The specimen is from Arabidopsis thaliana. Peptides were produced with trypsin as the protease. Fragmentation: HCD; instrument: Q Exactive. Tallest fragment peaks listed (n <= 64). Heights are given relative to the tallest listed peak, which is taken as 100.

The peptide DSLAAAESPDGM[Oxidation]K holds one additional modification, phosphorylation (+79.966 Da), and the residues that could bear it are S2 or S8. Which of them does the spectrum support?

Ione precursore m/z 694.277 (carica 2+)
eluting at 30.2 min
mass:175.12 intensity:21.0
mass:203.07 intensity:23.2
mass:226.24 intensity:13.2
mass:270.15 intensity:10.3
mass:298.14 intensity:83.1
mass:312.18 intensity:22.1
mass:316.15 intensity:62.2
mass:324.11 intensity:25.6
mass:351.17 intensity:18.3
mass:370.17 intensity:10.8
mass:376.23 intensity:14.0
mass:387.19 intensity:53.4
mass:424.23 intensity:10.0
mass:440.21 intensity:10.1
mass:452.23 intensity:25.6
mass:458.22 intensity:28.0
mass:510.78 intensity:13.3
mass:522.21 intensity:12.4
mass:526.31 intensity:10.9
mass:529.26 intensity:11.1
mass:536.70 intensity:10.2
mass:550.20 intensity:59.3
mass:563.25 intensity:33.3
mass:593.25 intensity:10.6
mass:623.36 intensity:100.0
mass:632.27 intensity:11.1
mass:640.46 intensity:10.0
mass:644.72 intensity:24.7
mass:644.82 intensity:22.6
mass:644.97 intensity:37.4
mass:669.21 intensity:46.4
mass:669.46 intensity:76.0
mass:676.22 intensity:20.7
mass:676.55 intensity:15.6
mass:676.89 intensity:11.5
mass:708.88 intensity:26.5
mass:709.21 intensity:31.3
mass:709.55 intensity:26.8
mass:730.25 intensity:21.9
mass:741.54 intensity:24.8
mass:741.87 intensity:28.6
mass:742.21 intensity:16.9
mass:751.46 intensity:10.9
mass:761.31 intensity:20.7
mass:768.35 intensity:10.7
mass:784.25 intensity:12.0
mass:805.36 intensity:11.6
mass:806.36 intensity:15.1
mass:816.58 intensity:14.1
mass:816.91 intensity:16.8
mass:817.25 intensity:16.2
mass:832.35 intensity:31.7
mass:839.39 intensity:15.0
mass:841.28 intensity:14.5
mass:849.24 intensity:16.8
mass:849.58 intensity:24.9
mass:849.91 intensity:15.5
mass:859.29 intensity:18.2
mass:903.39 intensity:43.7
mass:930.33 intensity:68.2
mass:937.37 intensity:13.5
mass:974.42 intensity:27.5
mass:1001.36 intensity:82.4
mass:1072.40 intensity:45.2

Checked against b3 at 316.15, y8 at 930.33 and y9 at 1001.36: S8 fits, no fit for S2. The position is S8, as in DSLAAAES[Phospho]PDGM[Oxidation]K.

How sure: 99%
Peak annotations: 203.07 b2, 298.14 b3-18, 316.15 b3, 351.17 y3, 387.19 b4, 440.21 b5-18, 458.22 b5, 529.26 b6, 536.70 y10^2+, 563.25 y5, 593.25 y11^2+, 632.27 y6-98, 730.25 y6, 761.31 y7-98, 832.35 y8-98, 841.28 y7-18, 859.29 y7, 903.39 y9-98, 930.33 y8, 937.37 y9-64, 974.42 y10-98, 1001.36 y9, 1072.40 y10